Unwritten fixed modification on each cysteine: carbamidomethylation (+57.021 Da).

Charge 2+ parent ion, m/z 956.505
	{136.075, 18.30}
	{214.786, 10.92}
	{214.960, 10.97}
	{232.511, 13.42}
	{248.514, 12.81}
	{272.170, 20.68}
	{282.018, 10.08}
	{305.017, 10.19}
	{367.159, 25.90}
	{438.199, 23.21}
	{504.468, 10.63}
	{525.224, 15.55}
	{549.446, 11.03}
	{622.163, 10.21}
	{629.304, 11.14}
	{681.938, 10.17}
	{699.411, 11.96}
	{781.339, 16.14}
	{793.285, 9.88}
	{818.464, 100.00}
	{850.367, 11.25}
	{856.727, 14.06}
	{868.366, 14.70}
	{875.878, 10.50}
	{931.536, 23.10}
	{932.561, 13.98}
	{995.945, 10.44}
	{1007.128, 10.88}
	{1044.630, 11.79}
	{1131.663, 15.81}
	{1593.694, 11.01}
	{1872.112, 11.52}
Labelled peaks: y8 818.464 | b4 367.159 | b5 438.199 | y9 931.536 | y2 272.170 | b8 781.339 | y11 1131.663 | b6 525.224 | b9 868.366 | y10 1044.630 | b9-H2O 850.367
Leading candidate: [Gln->pyro-Glu]-QPSAASQQSLLPAGLAHPR
P(correct): 90%
Modified residues: cyclisation to pyroglutamate on the N-terminus; Explained intensity: 53%; Bond coverage: 8 of 18; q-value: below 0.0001; Protein match: Sodium/hydrogen exchanger (Slc9a3, A0A286YD40); Position in protein: 761-779; Organism: Mus musculus; Neutral mass: 1910.995 Da

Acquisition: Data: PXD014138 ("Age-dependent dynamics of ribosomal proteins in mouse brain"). The sample under study is from Mus musculus. Recorded for this sample: strain: CD-1 IGS. The proteins had been digested by trypsin. Mass spectrometer: Orbitrap Fusion.